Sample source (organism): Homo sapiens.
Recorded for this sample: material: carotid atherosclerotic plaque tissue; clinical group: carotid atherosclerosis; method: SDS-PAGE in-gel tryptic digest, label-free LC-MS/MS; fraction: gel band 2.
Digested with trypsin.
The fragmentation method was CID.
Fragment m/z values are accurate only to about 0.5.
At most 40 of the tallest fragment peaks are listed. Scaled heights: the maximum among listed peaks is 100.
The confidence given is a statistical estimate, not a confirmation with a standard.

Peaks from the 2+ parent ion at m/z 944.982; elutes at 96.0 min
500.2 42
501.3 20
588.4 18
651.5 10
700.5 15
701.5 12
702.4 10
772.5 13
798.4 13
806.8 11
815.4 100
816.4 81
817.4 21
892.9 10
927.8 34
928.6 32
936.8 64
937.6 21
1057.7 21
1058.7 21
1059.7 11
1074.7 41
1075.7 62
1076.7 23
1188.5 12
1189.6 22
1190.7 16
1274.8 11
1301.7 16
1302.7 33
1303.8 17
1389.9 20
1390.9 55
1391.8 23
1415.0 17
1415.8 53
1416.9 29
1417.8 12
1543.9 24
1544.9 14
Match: GNRGDSIDQC[Propionamide]ALIQSIK
Reliability: 75%
Close rivals: none
Annotated peaks: 500.2 (b5); 588.4 (y5); 700.5 (b7); 701.5 (y6); 772.5 (y7); 798.4 (b8-NH3); 815.4 (b8); 1074.7 (y9); 1188.5 (b11); 1189.6 (y10); 1190.7 (y10 iso1); 1301.7 (b12); 1302.7 (y11); 1303.8 (y11 iso1); 1389.9 (y12)